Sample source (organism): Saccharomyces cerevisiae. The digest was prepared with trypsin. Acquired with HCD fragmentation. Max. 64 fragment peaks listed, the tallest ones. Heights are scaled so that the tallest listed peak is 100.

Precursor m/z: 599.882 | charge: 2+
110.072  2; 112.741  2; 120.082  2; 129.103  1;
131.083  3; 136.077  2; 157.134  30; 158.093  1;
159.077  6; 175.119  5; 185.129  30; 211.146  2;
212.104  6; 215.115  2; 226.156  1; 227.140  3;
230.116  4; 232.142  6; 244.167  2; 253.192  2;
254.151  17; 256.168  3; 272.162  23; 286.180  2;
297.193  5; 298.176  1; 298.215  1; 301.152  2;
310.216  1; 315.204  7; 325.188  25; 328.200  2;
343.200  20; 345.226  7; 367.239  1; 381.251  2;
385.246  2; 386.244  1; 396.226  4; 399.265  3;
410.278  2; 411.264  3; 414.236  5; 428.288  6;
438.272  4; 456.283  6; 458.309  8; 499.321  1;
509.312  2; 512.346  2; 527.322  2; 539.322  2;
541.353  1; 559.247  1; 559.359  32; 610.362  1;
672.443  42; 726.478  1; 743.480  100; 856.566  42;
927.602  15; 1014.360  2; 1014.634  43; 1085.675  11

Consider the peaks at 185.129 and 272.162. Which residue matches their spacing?
Gap: 87.033 | Match: serine (S) | Residue mass: 87.032

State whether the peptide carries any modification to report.
No, none.

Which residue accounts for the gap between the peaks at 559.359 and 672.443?
The difference is 113.084, which corresponds to leucine or isoleucine (L/I), residue mass 113.084.

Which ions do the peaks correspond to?
- internal AS-28, 131.083
- a(2), 157.134
- y(1)-17, 158.093
- internal AS, 159.077
- y(1), 175.119
- b(2), 185.129
- internal ASA-18, 212.104
- y(2)-17, 215.115
- internal ASA, 230.116
- y(2), 232.142
- a(3), 244.167
- b(3)-18, 254.151
- internal AIA, 256.168
- b(3), 272.162
- internal AIT, 286.180
- internal IAI, 298.215
- a(4), 315.204
- b(4)-18, 325.188
- y(3)-17, 328.200
- b(4), 343.200
- y(3), 345.226
- internal TLIG, 385.246
- internal IAIT, 399.265
- a(5), 428.288
- b(5)-18, 438.272
- b(5), 456.283
- y(4), 458.309
- b(6)-18, 509.312
- b(6), 527.322
- y(5)-18, 541.353
- y(5), 559.359
- y(6), 672.443
- y(7), 743.480
- y(8), 856.566
- y(9), 927.602
- y(10), 1014.634
- y(11), 1085.675

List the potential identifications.
LASAIAITLIGR [99%]

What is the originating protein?
Large ribosomal subunit protein uL13m (MRPL23, Q12487), residues 31 to 42.

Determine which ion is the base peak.
The signal at m/z 743.480 is annotated y(7): the last 7 residues (AITLIGR), charge 1+.